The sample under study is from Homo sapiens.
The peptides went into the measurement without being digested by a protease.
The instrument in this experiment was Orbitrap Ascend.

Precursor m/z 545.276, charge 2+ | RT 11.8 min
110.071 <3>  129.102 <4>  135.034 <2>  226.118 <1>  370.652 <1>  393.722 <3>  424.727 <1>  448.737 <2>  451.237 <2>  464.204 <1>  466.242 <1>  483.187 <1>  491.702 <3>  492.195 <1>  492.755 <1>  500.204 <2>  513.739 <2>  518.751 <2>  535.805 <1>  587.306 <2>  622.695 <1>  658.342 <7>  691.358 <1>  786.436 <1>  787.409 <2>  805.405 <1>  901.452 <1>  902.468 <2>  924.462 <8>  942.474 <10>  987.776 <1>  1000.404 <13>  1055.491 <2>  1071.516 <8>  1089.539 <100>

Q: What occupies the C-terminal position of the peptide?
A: F (phenylalanine).

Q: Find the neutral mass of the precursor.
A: Using (m/z − 1.00728) × 2, the mass is 1088.537 Da.

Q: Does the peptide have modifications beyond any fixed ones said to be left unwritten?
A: Nope.

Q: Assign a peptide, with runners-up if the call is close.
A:
* STDKAQRHF 99%

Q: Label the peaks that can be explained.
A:
- 110.07: immonium H
- 393.72: y6++
- 451.24: y7++
- 492.76: y8-H2O++
- 587.31: y4
- 658.34: y5
- 786.44: y6
- 787.41: b7
- 901.45: y7
- 924.46: b8
- 1089.54: parent

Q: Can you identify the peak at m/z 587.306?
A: The ion y4 gives the peak at m/z 587.306; it corresponds to the last 4 residues (QRHF), charge 1+.

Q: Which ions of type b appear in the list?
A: b7 and b8.